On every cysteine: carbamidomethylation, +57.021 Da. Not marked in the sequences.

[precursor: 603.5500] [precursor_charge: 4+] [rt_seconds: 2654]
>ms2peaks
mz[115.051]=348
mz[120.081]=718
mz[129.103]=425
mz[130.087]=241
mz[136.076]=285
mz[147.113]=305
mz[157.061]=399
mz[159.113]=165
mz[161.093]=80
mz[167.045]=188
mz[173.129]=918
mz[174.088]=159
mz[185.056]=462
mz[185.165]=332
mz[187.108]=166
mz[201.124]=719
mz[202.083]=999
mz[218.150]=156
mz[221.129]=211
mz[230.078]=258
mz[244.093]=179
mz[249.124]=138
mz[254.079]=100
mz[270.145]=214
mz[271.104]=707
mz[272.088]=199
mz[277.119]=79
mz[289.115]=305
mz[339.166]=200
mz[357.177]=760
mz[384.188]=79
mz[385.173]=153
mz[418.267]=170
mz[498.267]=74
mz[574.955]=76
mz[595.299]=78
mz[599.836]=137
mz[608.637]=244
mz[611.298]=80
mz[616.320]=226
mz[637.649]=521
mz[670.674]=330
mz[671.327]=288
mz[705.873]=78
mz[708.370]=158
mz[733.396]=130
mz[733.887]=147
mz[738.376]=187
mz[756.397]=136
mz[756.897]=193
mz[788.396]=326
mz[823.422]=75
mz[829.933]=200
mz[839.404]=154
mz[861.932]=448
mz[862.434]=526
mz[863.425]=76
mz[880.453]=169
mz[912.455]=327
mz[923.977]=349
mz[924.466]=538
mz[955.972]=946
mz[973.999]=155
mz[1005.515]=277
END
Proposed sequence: SNSLVSTFTM(ox)EKRGFYESLAK
Estimated confidence: 0.90
Modifications: oxidation on M10
Calculated mass: 2410.1839 Da
Precursor error: -5.4 ppm
Intensity explained: 67%
Backbone bonds with an ion: 12 of 20
Observed mass: 2410.171 Da
Explained peaks: F immonium at 120.081, y1-H2O+ at 129.103, y1-NH3+ at 130.087, Y immonium at 136.076, y1+ at 147.113, int. VS-CO at 159.113, a2+ at 174.088, b2-NH3+ at 185.056, int. VS at 187.108, y2-NH3+ at 201.124, b2+ at 202.083, y2+ at 218.150, int. TF-CO at 221.129, int. TF at 249.124, b3-H2O+ at 271.104, b3-NH3+ at 272.088, b3+ at 289.115, b4-H2O+ at 384.188, b4-NH3+ at 385.173, y4+ at 418.267, y14+++ at 574.955, y10++ at 599.836, y15+++ at 608.637, y16+++ at 637.649, y17+++ at 670.674, b12++ at 671.327, y18+++ at 708.370, y13-CH4SO++ at 756.397, y13-CH4SO++ isotope at 756.897, y13++ at 788.396, y14-CH4SO++ at 829.933, y14++ at 861.932, y14++ isotope at 862.434, y15-CH4SO++ at 880.453, y15++ at 912.455, y16-CH4SO++ at 923.977, y16++ at 955.972, y17++ at 1005.515

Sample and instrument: The sample analysed here came from Homo sapiens. Cleaved with trypsin. Fragmented using HCD.